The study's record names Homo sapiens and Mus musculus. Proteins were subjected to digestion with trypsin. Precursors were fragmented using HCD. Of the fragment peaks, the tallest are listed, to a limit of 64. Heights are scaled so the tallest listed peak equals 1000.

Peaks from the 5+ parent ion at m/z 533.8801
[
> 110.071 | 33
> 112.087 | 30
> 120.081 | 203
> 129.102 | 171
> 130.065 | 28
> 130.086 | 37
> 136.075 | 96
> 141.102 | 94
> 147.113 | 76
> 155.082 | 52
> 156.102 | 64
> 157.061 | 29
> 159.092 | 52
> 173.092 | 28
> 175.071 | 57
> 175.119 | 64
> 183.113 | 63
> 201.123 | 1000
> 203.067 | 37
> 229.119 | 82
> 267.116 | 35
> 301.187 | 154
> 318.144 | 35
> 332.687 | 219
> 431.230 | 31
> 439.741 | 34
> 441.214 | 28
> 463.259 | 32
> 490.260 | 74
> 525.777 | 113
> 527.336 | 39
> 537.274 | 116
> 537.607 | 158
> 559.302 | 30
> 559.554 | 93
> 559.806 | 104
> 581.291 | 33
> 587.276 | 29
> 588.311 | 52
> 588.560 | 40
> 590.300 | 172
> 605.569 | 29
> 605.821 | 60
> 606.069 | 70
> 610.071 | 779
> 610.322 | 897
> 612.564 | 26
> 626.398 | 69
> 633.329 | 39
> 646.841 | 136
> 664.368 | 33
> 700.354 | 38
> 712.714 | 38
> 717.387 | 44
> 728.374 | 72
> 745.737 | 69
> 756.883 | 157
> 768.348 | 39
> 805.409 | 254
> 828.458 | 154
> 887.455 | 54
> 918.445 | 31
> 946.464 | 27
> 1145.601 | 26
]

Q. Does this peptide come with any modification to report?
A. No modifications to list.

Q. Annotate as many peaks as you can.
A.
ion	m/z
y1 +R	175.119
y4 +WFR	664.368
y4++	332.687
y7++ +TVD	490.260
y8++ +A	525.777
y9++ +E	590.300
y10++ +L	646.841
y11++ +Y	728.374
y12++ +G	756.883
y13++ +P	805.409
y13+++	537.274
y17+++	712.714
y18+++ +V	745.737
b2 +DI	229.119
b11++	605.821
y9-H2O++	581.291
a2	201.123
internal-PG	155.082
internal-AT	173.092
internal-SD-CO	175.071
internal-SD	203.067
internal-PGY	318.144
internal-PGYL	431.230
immonium R-NH3	112.087
immonium F	120.081
immonium Y	136.075
immonium W	159.092
y13+++ M+1	537.607

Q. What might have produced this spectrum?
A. DISDVERLKPGYLEATVDWFRR
Confidence: near certain

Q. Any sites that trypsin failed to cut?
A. The peptide has 2, after R7 and R21.

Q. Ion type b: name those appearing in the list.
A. b2 and b11.

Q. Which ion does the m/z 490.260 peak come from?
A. m/z 490.260: y7++, the last 7 residues (TVDWFRR), charge 2+.

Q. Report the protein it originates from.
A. Inorganic pyrophosphatase (Ppa1, Q9D819, Mus musculus), residues 171 to 192.